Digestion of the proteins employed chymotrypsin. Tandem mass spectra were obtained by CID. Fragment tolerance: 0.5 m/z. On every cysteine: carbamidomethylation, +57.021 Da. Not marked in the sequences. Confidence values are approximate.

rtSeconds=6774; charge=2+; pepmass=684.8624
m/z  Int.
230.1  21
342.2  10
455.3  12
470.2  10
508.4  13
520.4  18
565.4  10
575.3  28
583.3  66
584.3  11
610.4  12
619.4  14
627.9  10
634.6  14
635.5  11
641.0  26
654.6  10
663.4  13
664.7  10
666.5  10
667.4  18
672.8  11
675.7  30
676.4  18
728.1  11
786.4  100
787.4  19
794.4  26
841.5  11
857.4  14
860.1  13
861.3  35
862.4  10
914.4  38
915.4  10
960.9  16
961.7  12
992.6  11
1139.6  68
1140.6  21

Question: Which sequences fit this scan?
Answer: LDLIGAPNPTFPN (99%)

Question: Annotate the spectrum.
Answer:
- 786.4: y7
- 1139.6: b11
- 583.3: b6
- 914.4: y9
- 675.7: p-H2O 2+
- 575.3: y5
- 794.4: b8
- 230.1: y2
- 1140.6: y11
- 787.4: y7 isotope
- 857.4: y8
- 455.3: b4
- 992.6: b10
- 584.3: b6 isotope
- 342.2: b3
- 565.4: b6-H2O
- 915.4: y9 isotope

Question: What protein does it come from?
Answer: Glutaminyl-peptide cyclotransferase (QPCT, Q16769), residues 247 to 259.

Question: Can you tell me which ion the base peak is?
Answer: The signal at m/z 786.4 corresponds to y7, namely the last 7 residues (PNPTFPN), charge 1+.

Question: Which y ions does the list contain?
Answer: y2, y5, y7, y8, y9 and y11.

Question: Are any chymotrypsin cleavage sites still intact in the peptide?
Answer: The missed-cleavage count is 2, with no cut after L1 and L3.